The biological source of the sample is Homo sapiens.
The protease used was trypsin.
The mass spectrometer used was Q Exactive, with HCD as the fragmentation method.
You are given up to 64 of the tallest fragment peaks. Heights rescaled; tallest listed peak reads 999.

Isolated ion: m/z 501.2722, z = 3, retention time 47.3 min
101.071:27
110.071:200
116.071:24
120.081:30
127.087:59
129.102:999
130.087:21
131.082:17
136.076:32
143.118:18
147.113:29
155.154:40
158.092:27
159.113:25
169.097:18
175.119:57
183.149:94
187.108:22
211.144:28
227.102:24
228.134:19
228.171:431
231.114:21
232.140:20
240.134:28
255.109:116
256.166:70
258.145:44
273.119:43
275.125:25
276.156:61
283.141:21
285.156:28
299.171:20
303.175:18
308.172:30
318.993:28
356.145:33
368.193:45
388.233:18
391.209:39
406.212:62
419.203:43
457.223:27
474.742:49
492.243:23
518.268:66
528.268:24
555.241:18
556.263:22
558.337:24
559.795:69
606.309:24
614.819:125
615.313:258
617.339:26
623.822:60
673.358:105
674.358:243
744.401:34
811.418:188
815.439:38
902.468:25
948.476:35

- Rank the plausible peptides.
  [Carbamidomethyl]-VVQGLHHGVSQAGR
Conf.: 85%

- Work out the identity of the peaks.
  175.119 = y1, 232.140 = y2, 303.175 = y3, 518.268 = y5, 617.339 = y6, 674.358 = y7, 811.418 = y8, 406.212 = y8++, 948.476 = y9, 474.742 = y9++, 559.795 = y11++, 623.822 = y12++, 673.358 = y13++, 256.166 = b2, 158.092 = y1-NH3, 614.819 = y12-H2O++, 615.313 = y12-NH3++, 129.102 = a1, 228.171 = a2, 159.113 = internal VS-CO, 169.097 = internal VS-H2O, 187.108 = internal VS, 228.134 = internal VQ, 275.125 = internal HH, 285.156 = internal VQG, 299.171 = internal QGL, 308.172 = internal GLH, 101.071 = imm(Q), 110.071 = imm(H)

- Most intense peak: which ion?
  The identity of the m/z 129.102 peak is a1: the first residue (V), charge 1+, minus CO.

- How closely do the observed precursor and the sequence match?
  The calculated m/z comes out at 501.2709, for an error of +2.5 ppm.

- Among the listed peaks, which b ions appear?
  b2.

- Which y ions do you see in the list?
  y1, y2, y3, y5, y6, y7, y8, y9, y11, y12 and y13.